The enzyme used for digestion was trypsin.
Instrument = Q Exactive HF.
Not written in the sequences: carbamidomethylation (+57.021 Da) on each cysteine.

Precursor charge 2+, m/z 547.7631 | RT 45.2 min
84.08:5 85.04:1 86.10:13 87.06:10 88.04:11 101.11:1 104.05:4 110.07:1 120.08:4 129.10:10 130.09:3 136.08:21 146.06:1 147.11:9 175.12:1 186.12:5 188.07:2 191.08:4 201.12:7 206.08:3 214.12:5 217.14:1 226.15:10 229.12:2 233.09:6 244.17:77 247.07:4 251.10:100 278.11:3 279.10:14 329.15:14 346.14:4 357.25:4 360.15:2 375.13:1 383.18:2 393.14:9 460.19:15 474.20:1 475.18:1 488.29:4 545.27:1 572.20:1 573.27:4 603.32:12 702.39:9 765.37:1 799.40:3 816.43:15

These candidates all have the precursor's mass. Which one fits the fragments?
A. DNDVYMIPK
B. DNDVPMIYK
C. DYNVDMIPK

C, sequence DYNVDMIPK. Matched b and y ions per candidate: 4 for A, 1 for B and 9 for C.

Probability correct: 99%
Peak identities:
immonium K-17 84.08
immonium L/I 86.10
immonium N 87.06
a1 88.04
immonium K 101.11
immonium M 104.05
y1-18 129.10
y1-17 130.09
immonium Y 136.08
y1 147.11
internal NV-28 186.12
internal NV 214.12
y2-18 226.15
y2 244.17
internal DM 247.07
a2 251.10
internal YN 278.11
b2 279.10
internal NVD 329.15
internal VDM 346.14
y3 357.25
b3-18 375.13
b3 393.14
internal NVDM 460.19
b4-18 474.20
b4-17 475.18
y4 488.29
y5 603.32
y6 702.39
y7-17 799.40
y7 816.43